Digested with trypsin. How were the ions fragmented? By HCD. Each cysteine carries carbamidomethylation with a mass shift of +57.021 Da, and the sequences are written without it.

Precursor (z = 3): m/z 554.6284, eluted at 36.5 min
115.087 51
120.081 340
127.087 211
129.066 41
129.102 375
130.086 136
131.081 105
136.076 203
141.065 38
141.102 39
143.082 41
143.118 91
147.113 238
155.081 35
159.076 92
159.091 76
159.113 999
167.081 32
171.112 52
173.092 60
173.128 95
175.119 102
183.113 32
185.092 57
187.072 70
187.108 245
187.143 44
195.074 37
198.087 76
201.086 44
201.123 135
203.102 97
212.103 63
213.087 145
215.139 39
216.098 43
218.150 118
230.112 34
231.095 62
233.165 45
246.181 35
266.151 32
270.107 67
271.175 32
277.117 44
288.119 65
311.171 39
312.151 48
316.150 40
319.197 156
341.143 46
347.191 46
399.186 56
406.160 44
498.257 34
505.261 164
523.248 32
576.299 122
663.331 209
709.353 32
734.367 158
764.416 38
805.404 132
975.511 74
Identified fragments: [(115.087, "internal-AA-CO"), (129.066, "internal-AG"), (129.102, "y1-H2O"), (130.086, "y1-NH3"), (131.081, "internal-AS-CO"), (141.065, "internal-AS-H2O"), (143.082, "internal-AA"), (143.118, "internal-GL-CO"), (147.113, "y1"), (155.081, "internal-TA-H2O"), (159.076, "internal-AS"), (159.113, "a2"), (171.112, "internal-GL"), (173.092, "internal-TA"), (187.072, "internal-GE"), (187.108, "b2"), (198.087, "internal-SAG-H2O"), (201.123, "y2-NH3"), (203.102, "internal-ET-CO"), (212.103, "internal-AAS-H2O"), (213.087, "internal-ET-H2O"), (216.098, "internal-SAG"), (218.150, "y2"), (230.112, "internal-AAS"), (231.095, "internal-ET"), (270.107, "internal-GET-H2O"), (271.175, "internal-VK(+43.01)"), (288.119, "internal-GET"), (316.150, "b3"), (319.197, "y3"), (399.186, "b4-H2O"), (498.257, "b5-H2O"), (505.261, "y5"), (576.299, "y6"), (663.331, "y7"), (734.367, "y8"), (805.404, "y9"), (975.511, "y11")]
Best hit: SVETVK(+43.01)GLAASAGETAK - high, 90%
Modified residues: carbamylation on K6 | Precursor mass error: +0.1 ppm | Matched intensity: 72% | Measured neutral mass: 1660.863 Da | Order not shown by the fragments: S1-V2, T4-K6, G7-L8, G13-E14